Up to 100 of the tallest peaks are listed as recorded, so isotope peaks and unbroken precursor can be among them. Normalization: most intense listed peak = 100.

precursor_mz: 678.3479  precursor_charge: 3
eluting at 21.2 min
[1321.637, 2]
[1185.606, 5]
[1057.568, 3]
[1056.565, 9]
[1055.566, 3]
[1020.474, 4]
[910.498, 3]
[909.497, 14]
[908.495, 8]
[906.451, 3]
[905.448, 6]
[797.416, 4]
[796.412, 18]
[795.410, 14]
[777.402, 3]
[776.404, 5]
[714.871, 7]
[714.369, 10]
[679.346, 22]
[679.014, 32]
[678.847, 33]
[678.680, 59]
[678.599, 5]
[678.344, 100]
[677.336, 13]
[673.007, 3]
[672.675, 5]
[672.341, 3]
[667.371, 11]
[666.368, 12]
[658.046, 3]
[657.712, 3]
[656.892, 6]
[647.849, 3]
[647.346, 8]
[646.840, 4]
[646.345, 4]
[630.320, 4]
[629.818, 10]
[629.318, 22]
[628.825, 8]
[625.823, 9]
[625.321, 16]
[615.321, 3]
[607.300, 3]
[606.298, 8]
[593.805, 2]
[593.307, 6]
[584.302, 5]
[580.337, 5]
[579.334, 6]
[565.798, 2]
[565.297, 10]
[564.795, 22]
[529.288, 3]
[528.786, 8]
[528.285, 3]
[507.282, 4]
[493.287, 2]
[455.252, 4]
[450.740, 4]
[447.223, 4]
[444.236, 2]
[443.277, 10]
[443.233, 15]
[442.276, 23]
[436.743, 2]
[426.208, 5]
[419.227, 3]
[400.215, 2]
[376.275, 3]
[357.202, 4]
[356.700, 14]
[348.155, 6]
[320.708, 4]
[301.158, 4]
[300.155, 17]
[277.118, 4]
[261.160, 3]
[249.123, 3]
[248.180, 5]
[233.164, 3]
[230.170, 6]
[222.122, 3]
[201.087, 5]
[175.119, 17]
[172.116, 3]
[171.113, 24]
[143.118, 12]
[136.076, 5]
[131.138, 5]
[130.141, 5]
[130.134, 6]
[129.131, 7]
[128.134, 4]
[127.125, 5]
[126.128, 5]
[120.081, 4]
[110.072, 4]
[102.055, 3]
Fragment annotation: 175.12 y(1), 443.23 y(4), 222.12 y(4)(2+), 606.30 y(5), 776.40 y(7), 905.45 y(8), 1020.47 y(9), 1321.64 y(12), 356.70 b(4)(2+), 400.22 b(5)(2+), 450.74 b(6)(2+), 507.28 b(7)(2+), 564.80 b(8)(2+), 629.32 b(9)(2+), 714.37 b(11)(2+), 426.21 y(4)-NH3, 672.34 precursor-H2O(3+), 678.34 precursor(3+), 300.16 int EVA, 102.06 imm. E, 136.08 imm. Y, 230.17 intact tag, 126.13 tag reporter, 127.13 tag reporter, 128.13 tag reporter, 129.13 tag reporter, 130.13 tag reporter, 130.14 tag reporter, 131.14 tag reporter, 301.16 int EVA iso1, 357.20 b(4)(2+) iso1, 444.24 y(4) iso1, 565.30 b(8)(2+) iso1, 565.80 b(8)(2+) iso2, 607.30 y(5) iso1, 629.82 b(9)(2+) iso1, 630.32 b(9)(2+) iso2, 672.68 precursor-H2O(3+) iso1, 673.01 precursor-H2O(3+) iso2, 678.68 precursor(3+) iso1, 679.01 precursor(3+) iso2, 679.35 precursor(3+) iso3, 714.87 b(11)(2+) iso1, 777.40 y(7) iso1, 906.45 y(8) iso1
Sequence: (+229.16)-RPNDSTIN(+0.98)EVAYPGNR
Posterior probability: 99%
Modifications: a TMT 6/10/11-plex tag on the N-terminus and deamidation on N8
Chemical formula: C83[13C]4H138N25[15N]O30
Monoisotopic mass: 2032.0177 Da
Share of listed intensity explained: 55%
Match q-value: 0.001
Neutral mass: 2032.022 Da
Residues the ladder does not order: R1-D4, V10-A11, P13-N15

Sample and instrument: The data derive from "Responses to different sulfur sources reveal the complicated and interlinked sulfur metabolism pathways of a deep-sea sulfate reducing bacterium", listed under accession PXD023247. Organism of origin: Oceanidesulfovibrio marinus. Conditions of this sample: run type: fraction series; strain: CS1; material: cells. Proteolytic enzyme: trypsin. The fragmentation method was HCD, and the measurements were made on Q Exactive Plus.